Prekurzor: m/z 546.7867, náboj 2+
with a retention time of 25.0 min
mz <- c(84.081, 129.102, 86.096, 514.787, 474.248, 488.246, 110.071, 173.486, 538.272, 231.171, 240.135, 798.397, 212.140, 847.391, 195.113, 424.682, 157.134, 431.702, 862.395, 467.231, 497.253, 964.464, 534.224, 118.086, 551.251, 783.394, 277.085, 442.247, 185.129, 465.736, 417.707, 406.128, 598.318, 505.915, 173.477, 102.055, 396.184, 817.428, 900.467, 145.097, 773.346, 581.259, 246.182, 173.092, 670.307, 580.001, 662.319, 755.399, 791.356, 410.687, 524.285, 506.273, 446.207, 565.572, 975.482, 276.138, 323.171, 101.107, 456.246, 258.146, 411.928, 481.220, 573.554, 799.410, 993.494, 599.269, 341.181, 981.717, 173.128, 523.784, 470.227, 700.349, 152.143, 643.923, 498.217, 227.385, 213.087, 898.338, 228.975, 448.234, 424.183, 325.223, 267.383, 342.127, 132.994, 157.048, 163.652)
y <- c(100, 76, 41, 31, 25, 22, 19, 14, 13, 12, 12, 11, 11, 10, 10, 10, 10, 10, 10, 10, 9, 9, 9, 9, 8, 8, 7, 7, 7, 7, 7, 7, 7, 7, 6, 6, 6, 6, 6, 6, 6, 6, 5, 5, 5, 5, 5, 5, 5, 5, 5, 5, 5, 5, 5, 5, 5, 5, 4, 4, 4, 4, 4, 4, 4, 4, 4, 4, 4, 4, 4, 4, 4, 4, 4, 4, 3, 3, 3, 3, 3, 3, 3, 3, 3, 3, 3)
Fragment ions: 118.086 is y1 | 231.171 is y2 | 817.428 is y7 | 964.464 is y8 | 276.138 is b2 | 534.224 is b4 | 662.319 is b5 | 791.356 is b6 | 396.184 is b6++ | 862.395 is b7 | 431.702 is b7++ | 975.482 is b8 | 488.246 is b8++ | 900.467 is y8-CH4SO | 212.140 is b2-CH4SO | 341.181 is b3-CH4SO | 470.227 is b4-CH4SO | 598.318 is b5-CH4SO | 773.346 is b6-H2O | 798.397 is b7-CH4SO | 101.107 is a1 | 514.787 is p-CH4SO++ | 538.272 is p-NH3++ | 406.128 is int. M[Oxidation]EE | 84.081 is Imm-K-NH3 | 86.096 is Imm-L/I | 102.055 is Imm-E
Leading candidate: KM[Oxidation]EEKEALV
Match probability: 99%
PTMs: oxidation on M2
Formula: C46H81N11O17S
Intensity explained: 45%
Source protein: SMC5-SMC6 complex localization factor protein 1 (SLF1, Q9BQI6)
Species: Homo sapiens
Residues the ladder does not order: none

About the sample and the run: Source organism: Homo sapiens. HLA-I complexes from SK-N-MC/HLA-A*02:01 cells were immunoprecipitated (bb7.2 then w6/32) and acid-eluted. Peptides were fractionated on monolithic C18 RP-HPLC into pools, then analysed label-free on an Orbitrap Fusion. Conditions of this sample: run type: fraction series; strain: SK-N-MC expressing HLA-A*02:01; material: cells; health: Ewing sarcoma; treatment: interferon gamma; dose: 100 IU/mL; time: 24 h; extract: HLA class I peptides (bb7.2 immunoprecipitation); fraction: 4. The peptides were analyzed without enzymatic digestion. Fragmentation by HCD; spectra measured on Orbitrap Fusion.